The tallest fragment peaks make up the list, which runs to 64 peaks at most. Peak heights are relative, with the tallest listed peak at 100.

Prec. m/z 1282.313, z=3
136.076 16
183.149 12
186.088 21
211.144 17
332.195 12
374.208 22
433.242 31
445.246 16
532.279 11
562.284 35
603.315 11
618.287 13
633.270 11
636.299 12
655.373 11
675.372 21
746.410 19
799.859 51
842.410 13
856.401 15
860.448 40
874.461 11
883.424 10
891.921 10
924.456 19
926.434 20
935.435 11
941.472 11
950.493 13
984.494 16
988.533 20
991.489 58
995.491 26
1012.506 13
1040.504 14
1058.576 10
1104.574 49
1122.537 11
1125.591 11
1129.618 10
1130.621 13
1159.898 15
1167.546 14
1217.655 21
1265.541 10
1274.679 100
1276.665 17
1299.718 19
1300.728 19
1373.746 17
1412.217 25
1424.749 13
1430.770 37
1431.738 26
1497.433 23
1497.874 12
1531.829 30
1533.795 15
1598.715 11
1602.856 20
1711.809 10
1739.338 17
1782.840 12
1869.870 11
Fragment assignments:
- y12, 1274.68
- y9, 991.49
- b15++, 799.86
- y10, 1104.57
- y8, 860.45
- y14, 1430.77
- y5, 562.28
- y4, 433.24
- y15, 1531.83
- b9, 995.49
- int. PLY, 374.21
- y11, 1217.66
- y6, 675.37
- int. NA, 186.09
- y16, 1602.86
- b18-H2O++, 926.43
- y19++, 988.53
- y7, 746.41
- b8, 924.46
- int. PL, 211.14
- y13, 1373.75
- int. PLYA, 445.25
- imm. Y, 136.08
- b16++, 856.40
- b11, 1167.55
- b20++, 1040.50
- int. PL-CO, 183.15
- b17, 1782.84
- y3, 332.20
- int. PLYATG, 603.32
- b18, 1869.87
- b18++, 935.44
- y17-H2O++, 874.46
- b15, 1598.72
- b16, 1711.81
- b17++, 891.92
Interpretation: IGYPNEHLAGDSTQDIASPLYATGVGLLMNAIETNAK - high, 99%
Modified residues: none
Chemical formula: C168H266N44O57S
Bonds covered: 22 of 36
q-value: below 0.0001
Species: Cellulophaga lytica
Observed mass: 3843.917 Da
Order taken from the database: I1-L8, G10-D11, S12-D15, P19-L20, N35-K37

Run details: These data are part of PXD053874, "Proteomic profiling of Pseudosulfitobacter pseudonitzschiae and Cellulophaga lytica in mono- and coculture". Species in the dataset: Cellulophaga lytica and Pseudosulfitobacter pseudonitzschiae. Experimental condition: material: cells from agar colonies; medium: RMAR agar (1.2% agar). Digested with trypsin. Data were collected with HCD fragmentation on Orbitrap Exploris 480.